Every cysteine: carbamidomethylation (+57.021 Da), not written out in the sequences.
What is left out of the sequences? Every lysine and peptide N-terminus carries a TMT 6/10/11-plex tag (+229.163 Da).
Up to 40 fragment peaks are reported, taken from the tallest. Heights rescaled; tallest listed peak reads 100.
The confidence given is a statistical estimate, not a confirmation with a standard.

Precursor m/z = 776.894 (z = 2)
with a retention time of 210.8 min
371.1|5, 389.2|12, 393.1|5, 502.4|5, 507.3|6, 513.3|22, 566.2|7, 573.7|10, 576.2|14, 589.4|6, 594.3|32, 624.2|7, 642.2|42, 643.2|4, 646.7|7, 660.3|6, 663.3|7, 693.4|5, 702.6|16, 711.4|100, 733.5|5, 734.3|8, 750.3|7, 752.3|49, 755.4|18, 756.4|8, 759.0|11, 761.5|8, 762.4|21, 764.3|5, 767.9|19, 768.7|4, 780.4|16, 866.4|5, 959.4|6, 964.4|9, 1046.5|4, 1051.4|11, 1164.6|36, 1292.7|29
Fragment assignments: y3-H2O 371.1; y3 389.2; b1 393.1; y4 502.4; b2 507.3; a3 566.2; b3-H2O 576.2; y5 589.4; b3 594.3; y7-H2O 755.4; b4-H2O 762.4; precursor-H2O^2 767.9; b4 780.4; y8 959.4; b6 964.4; y9 1046.5; b7 1051.4; b8 1164.6; b9 1292.7
Putative peptide: YNSWPSSLQEL, confident
Monoisotopic mass: 1551.7772 Da; Bonds covered: 8 of 10; Residues the ladder does not order: P5-S6, E10-L11

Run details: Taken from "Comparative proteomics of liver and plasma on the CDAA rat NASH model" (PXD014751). Sample: Rattus norvegicus. Conditions of this sample: strain: Han Wistar (RjHan:WI); time: 12 weeks on diet; diet: CDAA and CSAA animals mixed in one TMT plex. Proteins were cut into peptides with trypsin. Spectra were recorded on Orbitrap Fusion Lumos using CID fragmentation. MS2 resolution: low (0.5 m/z tolerance).